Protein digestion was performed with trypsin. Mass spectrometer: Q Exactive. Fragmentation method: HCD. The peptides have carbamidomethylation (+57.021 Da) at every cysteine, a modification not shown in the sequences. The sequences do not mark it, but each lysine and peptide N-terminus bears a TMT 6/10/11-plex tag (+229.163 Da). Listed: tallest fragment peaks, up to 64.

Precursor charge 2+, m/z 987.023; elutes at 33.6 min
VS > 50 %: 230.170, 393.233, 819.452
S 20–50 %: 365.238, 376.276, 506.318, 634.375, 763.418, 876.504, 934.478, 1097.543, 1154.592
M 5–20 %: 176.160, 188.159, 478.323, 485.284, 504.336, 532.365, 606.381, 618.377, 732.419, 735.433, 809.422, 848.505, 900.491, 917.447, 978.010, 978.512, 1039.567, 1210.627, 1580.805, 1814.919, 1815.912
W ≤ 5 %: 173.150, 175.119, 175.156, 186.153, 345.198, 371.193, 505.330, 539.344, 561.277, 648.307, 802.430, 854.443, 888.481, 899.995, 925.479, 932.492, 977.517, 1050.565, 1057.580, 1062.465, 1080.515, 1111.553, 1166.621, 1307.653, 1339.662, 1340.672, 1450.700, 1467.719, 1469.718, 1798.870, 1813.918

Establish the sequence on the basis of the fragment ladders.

The precursor appears at m/z 987.023 with charge 2+; its neutral mass is 1972.031 Da.

In the y series, reading runs from the C-terminus and begins at water plus a proton (19.018):
y1 376.276: +357.258 = K(+229.16)
y2 504.336: +128.060 = Q
y3 618.377: +114.041 = N
y4 732.419: +114.042 = N
y5 819.452: +87.033 = S
y6 934.478: +115.026 = possibly D
y7 1097.543: +163.065 = Y
y8 1210.627: +113.084 = L/I
y9 1339.662: +129.035 = E
y10 1467.719: +128.057 = Q
y11 1580.805: +113.086 = L/I
MH+ - last y ion: 392.23 = Y with the terminal +229.16

From a start of one proton (1.007), the b ions read from the N-terminal end:
b1 393.233: +392.226 = Y with the terminal +229.16
b2 506.318: +113.085 = L/I
b3 634.375: +128.057 = Q
b4 763.418: +129.043 = E
b5 876.504: +113.086 = L/I
b6 1039.567: +163.063 = Y
b7 1154.592: +115.025 = possibly D
b? 1469.718: +315.126 = a mass that would fit E + W
Last b -> MH+ - H2O (whole peptide): 485.31 = a mass that would fit K(+229.16) + Q

That gives YLQELY[115.025 Da]SNNQK; these steps do not settle the rest. L = Leu or Ile.

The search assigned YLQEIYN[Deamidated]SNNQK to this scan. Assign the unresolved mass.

N[Deamidated] accounts for the 115.025 gap (calc. 115.027).
The peptide's calculated mass is 1972.031 Da.

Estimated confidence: 0.99
Interpreted peaks: y1 376.276 | y2 504.336 | y3 618.377 | y4 732.419 | y5 819.452 | y6 934.478 | y7 1097.543 | y8 1210.627 | y9 1339.662 | y10 1467.719 | y11 1580.805 | b1 393.233 | b2 506.318 | b3 634.375 | b4 763.418 | b5 876.504 | b6 1039.567 | b7 1154.592 | b10 1469.718 | y5-NH3 802.430 | y6-NH3 917.447 | y7-NH3 1080.515 | y10-NH3 1450.700 | a1 365.238 | a2 478.323 | a3 606.381 | a5 848.505 | precursor-H2O(2+) 978.010 | precursor-NH3(2+) 978.512 | internal-LQE 371.193 | cleaved tag 230.170 | y9 M+1 1340.672